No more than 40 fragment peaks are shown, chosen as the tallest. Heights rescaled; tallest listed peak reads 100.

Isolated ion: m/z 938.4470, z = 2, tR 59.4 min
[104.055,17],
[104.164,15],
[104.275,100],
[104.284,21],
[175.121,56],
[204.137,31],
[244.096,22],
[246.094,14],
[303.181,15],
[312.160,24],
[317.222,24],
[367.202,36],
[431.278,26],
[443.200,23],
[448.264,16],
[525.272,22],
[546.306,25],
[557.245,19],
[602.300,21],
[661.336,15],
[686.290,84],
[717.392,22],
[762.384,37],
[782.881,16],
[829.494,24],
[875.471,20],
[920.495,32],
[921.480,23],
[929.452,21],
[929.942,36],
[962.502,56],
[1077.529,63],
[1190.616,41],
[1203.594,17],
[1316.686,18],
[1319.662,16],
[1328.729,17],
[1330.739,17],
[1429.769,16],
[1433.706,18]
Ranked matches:
#1 [Gln->pyro-Glu]-QSLMNELDSLTDDKQR (confidence 90%)
Modified residues: cyclisation to pyroglutamate on the N-terminus; Intensity explained: 58%; Neutral mass: 1874.879 Da; Residues whose order the peaks leave open: Q1-L3
Peak annotations: b6 (686.290); y9 (1077.529); y1 (175.121); y8 (962.502); y10 (1190.616); y6 (762.384); prec-NH3²⁺ (929.942); y3 (431.278); y4 (546.306); b3 (312.160); b4 (443.200); internal NE (244.096); prec-H2O²⁺ (929.452); y7 (875.471); b5 (557.245); y12 (1433.706); imm(M) (104.055); y13²⁺ (782.881); y11 (1319.662); y5 (661.336); y2 (303.181); internal MN (246.094)

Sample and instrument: Sample conditions: material: bacterial cells; medium: meat simulation medium; time: exponential growth phase. Digestion enzyme: trypsin. Data were collected with HCD fragmentation on Q Exactive HF-X.